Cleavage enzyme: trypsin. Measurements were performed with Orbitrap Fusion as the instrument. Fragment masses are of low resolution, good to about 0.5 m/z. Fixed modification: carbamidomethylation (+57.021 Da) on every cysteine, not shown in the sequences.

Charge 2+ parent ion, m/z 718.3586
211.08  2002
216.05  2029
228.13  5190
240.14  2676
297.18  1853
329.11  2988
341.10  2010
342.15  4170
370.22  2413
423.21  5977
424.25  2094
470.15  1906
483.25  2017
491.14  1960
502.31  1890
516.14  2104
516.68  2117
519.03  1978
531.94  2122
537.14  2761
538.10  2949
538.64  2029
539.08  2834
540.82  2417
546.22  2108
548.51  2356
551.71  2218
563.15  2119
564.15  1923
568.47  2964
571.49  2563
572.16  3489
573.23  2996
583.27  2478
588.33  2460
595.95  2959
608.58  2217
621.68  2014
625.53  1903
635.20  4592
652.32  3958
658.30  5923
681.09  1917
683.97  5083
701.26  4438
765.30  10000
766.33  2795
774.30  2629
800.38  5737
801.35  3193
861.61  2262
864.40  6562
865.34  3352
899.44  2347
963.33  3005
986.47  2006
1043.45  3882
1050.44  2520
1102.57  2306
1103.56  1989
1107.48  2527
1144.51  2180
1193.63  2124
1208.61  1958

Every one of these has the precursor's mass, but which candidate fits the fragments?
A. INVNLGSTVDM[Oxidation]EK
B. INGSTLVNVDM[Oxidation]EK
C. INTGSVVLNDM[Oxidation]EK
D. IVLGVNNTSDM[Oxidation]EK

Answer: C, INTGSVVLNDM[Oxidation]EK.

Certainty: 99%
Fragment annotation:
423.21	y3 +M[Oxidation]EK
538.10	y4 +D
652.32	y5 +N
765.30	y6 +L
864.40	y7 +V
963.33	y8 +V
1050.44	y9 +S
1107.48	y10 +G
1208.61	y11 +T
228.13	b2 +IN
329.11	b3 +T
572.16	b6 +GSV
211.08	b2-17
424.25	y3 13C
865.34	y7 13C